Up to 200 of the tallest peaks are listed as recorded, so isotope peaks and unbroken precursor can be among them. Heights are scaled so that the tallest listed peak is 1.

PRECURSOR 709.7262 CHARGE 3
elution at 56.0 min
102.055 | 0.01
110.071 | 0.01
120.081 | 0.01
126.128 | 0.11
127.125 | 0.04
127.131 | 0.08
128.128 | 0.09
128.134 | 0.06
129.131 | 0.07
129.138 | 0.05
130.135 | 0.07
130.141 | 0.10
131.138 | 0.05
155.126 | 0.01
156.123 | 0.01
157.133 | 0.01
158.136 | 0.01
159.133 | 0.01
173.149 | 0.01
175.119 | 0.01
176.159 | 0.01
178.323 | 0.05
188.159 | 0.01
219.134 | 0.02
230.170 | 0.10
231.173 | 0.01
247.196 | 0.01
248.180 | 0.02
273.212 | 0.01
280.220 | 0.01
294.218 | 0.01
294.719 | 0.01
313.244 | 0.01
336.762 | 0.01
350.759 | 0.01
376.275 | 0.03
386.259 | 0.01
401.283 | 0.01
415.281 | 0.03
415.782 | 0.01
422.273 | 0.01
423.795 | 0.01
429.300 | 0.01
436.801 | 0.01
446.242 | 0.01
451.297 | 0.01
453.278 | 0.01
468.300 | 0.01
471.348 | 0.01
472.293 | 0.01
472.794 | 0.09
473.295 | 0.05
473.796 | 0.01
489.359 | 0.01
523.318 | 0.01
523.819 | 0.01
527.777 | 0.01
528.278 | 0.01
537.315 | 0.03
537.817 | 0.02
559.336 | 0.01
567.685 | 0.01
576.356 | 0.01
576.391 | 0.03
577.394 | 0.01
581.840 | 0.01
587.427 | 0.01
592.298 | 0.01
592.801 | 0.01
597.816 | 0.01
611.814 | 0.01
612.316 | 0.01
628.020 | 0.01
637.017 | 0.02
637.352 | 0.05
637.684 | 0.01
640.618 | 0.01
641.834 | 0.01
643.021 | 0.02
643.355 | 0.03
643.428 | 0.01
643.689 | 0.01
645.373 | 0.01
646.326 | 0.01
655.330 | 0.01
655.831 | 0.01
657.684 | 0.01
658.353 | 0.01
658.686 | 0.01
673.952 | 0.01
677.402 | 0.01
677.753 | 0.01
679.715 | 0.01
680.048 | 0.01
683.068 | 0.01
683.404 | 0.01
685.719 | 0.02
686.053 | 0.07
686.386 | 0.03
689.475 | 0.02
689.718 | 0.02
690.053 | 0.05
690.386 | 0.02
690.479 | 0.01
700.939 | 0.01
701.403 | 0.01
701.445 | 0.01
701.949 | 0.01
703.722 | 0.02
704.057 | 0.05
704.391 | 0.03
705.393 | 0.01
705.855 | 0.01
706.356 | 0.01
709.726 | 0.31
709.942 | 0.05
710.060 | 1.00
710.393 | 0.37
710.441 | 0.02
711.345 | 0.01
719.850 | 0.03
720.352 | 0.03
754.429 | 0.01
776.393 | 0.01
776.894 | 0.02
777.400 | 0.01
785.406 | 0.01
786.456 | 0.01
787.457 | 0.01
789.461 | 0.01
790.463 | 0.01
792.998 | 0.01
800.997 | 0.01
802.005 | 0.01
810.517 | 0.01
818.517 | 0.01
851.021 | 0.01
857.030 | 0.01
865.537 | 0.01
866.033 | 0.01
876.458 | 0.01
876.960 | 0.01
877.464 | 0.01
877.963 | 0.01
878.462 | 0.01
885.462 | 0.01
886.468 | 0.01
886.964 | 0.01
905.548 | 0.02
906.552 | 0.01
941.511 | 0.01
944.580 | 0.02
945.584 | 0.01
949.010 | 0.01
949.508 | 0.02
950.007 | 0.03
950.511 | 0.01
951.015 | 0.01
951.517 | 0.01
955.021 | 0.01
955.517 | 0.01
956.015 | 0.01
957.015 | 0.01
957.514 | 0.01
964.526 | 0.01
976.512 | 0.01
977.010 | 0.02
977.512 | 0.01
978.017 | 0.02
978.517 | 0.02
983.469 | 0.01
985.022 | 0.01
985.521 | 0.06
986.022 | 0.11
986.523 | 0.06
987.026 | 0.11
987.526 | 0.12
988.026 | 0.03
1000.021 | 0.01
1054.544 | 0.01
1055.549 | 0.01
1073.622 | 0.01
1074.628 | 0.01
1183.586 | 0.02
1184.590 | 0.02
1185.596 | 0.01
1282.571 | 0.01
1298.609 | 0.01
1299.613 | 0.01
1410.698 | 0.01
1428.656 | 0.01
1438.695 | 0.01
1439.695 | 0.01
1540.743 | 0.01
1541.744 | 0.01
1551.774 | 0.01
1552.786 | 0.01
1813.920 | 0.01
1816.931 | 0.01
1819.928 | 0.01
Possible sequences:
1. [TMT6plex]-K[TMT6plex]LEDEC[Methylthio]SELK[Lactyl]K[TMT6plex] 0.75
2. anything else 0.25
Annotation:
709.726 precursor+++
126.128 tag reporter
130.141 tag reporter
230.170 intact tag
472.794 b4++
128.128 tag reporter
127.131 tag reporter
130.135 tag reporter
129.131 tag reporter
128.134 tag reporter
704.057 precursor-NH3+++
473.295 b4++ isotope
131.138 tag reporter
129.138 tag reporter
127.125 tag reporter
719.850 b8++
704.391 precursor-NH3+++ isotope
576.391 y2
537.315 b5++
720.352 b8++ isotope
415.281 b3++
376.275 y1
703.722 precursor-H2O+++
1184.590 y7 isotope
944.580 b4
1183.586 y7
689.475 y3
905.548 y5
537.817 b5++ isotope
612.316 b6++ isotope
655.330 b7++
611.814 b6++
1054.544 y6
1438.695 b8
1055.549 y6 isotope
415.782 b3++ isotope
294.218 b1++
818.517 y4
527.777 y6++
1439.695 b8 isotope
945.584 b4 isotope
655.831 b7++ isotope
350.759 b2++
231.173 intact tag isotope
528.278 y6++ isotope
587.427 b1
776.393 b9++
592.298 y7++
577.394 y2 isotope
876.960 b10++ isotope
1540.743 y10
1185.596 y7 2nd isotope
1073.622 b5
473.796 b4++ 2nd isotope
102.055 Imm-E
1299.613 y8 isotope
1298.609 y8
453.278 y5++
592.801 y7++ isotope
877.464 b10++ 2nd isotope
646.326 b7-H2O++
1074.628 b5 isotope
1552.786 b9 isotope
1551.774 b9
1541.744 y10 isotope
294.719 b1++ isotope
906.552 y5 isotope
876.458 b10++
1410.698 a8

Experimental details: Sample origin: Mus musculus. Sample details: strain: C57BL/6J; material: quadriceps muscle; extract: TiO2 phosphopeptide enrichment (acetyl-lysine flow-through); sex: female; mixed groups: young, aged, aged + Corylin, pooled reference. For digestion, trypsin was used. Which instrument? Orbitrap Fusion Lumos.